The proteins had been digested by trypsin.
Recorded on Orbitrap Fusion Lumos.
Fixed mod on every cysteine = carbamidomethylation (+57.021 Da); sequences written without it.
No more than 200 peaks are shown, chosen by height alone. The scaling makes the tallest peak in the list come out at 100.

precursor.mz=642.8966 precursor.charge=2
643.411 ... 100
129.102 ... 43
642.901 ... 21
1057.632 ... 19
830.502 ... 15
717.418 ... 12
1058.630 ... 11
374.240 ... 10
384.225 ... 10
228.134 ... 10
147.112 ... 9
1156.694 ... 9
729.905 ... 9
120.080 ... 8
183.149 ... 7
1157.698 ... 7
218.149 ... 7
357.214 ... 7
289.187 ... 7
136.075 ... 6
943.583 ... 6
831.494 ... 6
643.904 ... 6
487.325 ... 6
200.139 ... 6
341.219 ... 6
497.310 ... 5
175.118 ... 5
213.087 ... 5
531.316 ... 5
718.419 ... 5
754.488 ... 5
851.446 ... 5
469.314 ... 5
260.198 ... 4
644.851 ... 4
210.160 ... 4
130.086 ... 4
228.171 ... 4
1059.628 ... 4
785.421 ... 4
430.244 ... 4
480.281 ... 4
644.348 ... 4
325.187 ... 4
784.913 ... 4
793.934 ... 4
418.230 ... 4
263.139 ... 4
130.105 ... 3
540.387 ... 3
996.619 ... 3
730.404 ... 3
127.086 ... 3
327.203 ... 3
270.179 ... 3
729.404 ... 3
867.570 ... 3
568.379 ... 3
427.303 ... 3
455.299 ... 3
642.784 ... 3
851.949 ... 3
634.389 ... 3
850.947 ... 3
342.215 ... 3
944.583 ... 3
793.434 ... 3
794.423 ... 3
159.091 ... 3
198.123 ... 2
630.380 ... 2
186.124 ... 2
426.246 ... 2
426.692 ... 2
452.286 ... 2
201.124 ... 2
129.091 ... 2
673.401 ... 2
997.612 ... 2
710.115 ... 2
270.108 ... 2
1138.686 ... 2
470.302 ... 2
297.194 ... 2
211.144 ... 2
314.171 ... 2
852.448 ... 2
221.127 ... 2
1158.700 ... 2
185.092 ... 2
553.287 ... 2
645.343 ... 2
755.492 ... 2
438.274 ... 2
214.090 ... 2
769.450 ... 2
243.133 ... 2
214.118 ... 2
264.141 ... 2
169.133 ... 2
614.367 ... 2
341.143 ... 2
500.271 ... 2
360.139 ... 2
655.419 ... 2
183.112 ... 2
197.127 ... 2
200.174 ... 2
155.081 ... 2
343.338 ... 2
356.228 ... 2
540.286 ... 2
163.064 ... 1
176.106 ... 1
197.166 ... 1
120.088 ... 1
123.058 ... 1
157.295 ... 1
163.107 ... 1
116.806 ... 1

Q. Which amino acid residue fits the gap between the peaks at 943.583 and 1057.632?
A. The gap equals 114.049 and corresponds to asparagine (N), which has a residue mass of 114.043.

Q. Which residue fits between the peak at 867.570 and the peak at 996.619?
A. A difference of 129.049 is observed; it matches glutamate (E), residue mass 129.043.

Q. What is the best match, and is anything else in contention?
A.
1. KVNLLSVLEAAK, 99%

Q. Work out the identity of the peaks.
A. y1 at 147.112, y2 at 218.149, y3 at 289.187, y4 at 418.230, y5 at 531.316, y6 at 630.380, y7 at 717.418, y8 at 830.502, y9 at 943.583, y10 at 1057.632, y11 at 1156.694, b2 at 228.171, b3 at 342.215, b4 at 455.299, b5 at 568.379, b6 at 655.419, b7 at 754.488, b8 at 867.570, b9 at 996.619, b11 at 1138.686, y1-H2O at 129.102, y1-NH3 at 130.086, y2-H2O at 200.139, y2-NH3 at 201.124, b2-H2O at 210.160, b2-NH3 at 211.144, b3-NH3 at 325.187, b4-NH3 at 438.274, a2 at 200.174, a4 at 427.303, a5 at 540.387, precursor-NH3++ at 634.389, precursor++ at 642.901, int(LEA) at 314.171, int(VNL) at 327.203, int(NLL) at 341.219, y1-H2O 13C at 130.105, y7 13C at 718.419, b7 13C at 755.492, y9 13C at 944.583, y10 13C at 1058.630, y10 13C2 at 1059.628, y11 13C at 1157.698, y11 13C2 at 1158.700

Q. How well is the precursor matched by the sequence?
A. m/z calculated: 642.8979. Resulting error: -2.1 ppm.